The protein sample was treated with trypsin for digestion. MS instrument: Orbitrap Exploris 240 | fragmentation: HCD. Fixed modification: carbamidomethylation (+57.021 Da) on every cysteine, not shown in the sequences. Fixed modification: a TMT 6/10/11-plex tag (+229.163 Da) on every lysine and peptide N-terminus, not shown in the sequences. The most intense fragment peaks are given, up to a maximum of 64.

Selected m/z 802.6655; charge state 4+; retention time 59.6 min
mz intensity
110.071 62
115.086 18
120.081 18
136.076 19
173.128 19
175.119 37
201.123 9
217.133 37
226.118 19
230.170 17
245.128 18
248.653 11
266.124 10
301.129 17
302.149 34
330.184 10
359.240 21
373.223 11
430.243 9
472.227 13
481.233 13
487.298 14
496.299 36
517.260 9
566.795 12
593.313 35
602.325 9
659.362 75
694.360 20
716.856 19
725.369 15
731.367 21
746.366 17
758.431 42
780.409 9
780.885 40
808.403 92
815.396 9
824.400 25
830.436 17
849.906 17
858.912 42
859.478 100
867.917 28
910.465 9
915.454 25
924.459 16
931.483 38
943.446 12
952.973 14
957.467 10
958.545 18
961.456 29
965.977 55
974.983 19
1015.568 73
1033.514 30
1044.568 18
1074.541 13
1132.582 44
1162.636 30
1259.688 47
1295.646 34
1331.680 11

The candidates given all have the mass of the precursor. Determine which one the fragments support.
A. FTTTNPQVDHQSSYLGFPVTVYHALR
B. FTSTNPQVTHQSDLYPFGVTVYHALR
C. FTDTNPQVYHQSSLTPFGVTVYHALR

Choice C (FTDTNPQVYHQSSLTPFGVTVYHALR). Matched b and y ion counts: 12 for A, 15 for B and 25 for C.

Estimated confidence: 0.99
Ions assigned:
110.071  immonium H
120.081  immonium F
136.076  immonium Y
173.128  internal SL-CO
175.119  y1
201.123  internal SL
217.133  internal PF-CO
226.118  internal PQ
230.170  whole tag
245.128  internal PF
248.653  y4(2+)
266.124  internal HQ
301.129  internal YH
302.149  internal PFG
330.184  y5(2+)
359.240  y3
430.243  y7(2+)
496.299  y4
593.313  b3
659.362  y5
694.360  b4
716.856  b10(2+)
758.431  y6
780.409  a5
780.885  b11(2+)
808.403  b5
815.396  b12-H2O(2+)
824.400  b12(2+)
858.912  b13-H2O(2+)
859.478  y7
867.917  b13(2+)
915.454  b14-H2O(2+)
924.459  b14(2+)
958.545  y8
965.977  b15-H2O(2+)
974.983  b15(2+)
1015.568  y9
1033.514  b7
1132.582  b8
1162.636  y10
1259.688  y11
1295.646  b9